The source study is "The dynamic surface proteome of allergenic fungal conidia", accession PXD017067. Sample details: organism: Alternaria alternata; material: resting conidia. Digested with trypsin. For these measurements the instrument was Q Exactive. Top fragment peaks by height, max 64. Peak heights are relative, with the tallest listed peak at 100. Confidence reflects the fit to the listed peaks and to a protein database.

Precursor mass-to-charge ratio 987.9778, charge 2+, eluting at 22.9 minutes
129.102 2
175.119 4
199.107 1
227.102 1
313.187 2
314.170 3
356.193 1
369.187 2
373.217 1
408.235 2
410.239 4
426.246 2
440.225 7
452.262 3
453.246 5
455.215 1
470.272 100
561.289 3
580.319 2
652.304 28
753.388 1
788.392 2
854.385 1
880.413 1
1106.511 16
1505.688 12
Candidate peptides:
- LGNDPELDPDRPADPPTR: 90%
Mods: none
Chemical formula: C83H131N25O31
Precursor mass error: -1.6 ppm
Explained intensity: 85%
Source protein: Hyaluronan/mRNA-binding protein domain-containing protein (AA0117_g3783, A0A177DUY8)
Peptide ends: one end was not made by the enzyme
Fragment annotation: y1 = 175.119, y3 = 373.217, y4 = 470.272, y7 = 753.388, y10²⁺ = 561.289, y14²⁺ = 788.392, b8 = 854.385, b14 = 1505.688, y3-NH3 = 356.193, y4-H2O = 452.262, y4-NH3 = 453.246, internal PT = 199.107, internal PE = 227.102, internal PDR = 369.187, internal DRPA = 440.225, internal DPEL = 455.215, internal PDRPAD = 652.304